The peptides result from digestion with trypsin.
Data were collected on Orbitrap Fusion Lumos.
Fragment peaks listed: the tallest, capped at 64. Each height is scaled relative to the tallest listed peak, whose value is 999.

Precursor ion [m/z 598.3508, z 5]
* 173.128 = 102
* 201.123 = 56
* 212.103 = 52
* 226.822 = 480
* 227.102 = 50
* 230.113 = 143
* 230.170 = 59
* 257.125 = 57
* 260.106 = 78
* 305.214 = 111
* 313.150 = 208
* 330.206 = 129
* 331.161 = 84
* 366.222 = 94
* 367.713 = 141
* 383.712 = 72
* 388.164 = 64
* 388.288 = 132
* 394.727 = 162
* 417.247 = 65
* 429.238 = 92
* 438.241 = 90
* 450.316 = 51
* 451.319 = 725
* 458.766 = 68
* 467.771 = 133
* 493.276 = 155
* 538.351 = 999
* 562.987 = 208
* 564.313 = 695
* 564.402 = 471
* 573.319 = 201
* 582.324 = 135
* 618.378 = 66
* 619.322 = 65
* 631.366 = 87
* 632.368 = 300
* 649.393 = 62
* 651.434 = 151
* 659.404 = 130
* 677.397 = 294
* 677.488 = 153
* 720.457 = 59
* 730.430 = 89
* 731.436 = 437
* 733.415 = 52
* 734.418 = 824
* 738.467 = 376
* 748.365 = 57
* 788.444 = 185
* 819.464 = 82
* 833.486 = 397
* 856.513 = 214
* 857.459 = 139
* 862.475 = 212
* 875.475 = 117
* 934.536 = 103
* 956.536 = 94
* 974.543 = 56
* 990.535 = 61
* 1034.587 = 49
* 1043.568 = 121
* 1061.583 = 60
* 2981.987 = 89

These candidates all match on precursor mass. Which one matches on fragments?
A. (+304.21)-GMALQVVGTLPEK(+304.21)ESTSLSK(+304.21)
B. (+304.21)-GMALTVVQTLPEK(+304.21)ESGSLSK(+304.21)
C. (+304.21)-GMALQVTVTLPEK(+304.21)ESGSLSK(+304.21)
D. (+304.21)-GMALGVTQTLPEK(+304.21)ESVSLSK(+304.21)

Answer: D ((+304.21)-GMALGVTQTLPEK(+304.21)ESVSLSK(+304.21)). Series b and y, matched ions: 7 for A, 7 for B, 7 for C and 11 for D.

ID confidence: very strong, 99%
Peak identities:
173.13 VT-CO internal
201.12 VT internal
212.10 TQ-H2O internal
227.10 PE internal
230.11 TQ internal
305.21 cleaved tag
313.15 TQT-H2O internal
331.16 TQT internal
451.32 y1
493.28 b2
538.35 y2
564.31 b3
651.43 y3
659.40 PEK(+304.21) internal
677.40 b4
720.46 y4-H2O
734.42 b5
738.47 y4
788.44 PEK(+304.21)E internal
833.49 b6
856.51 y10 2+
875.48 PEK(+304.21)ES internal
934.54 b7
974.54 PEK(+304.21)ESV internal
Looks chimeric with: (+304.21)-AGAAGVMQQIIK(+304.21) [z=3] - y2 564.40, b5 632.37, y3 677.49, b6 731.44, b7 862.48, b8 990.54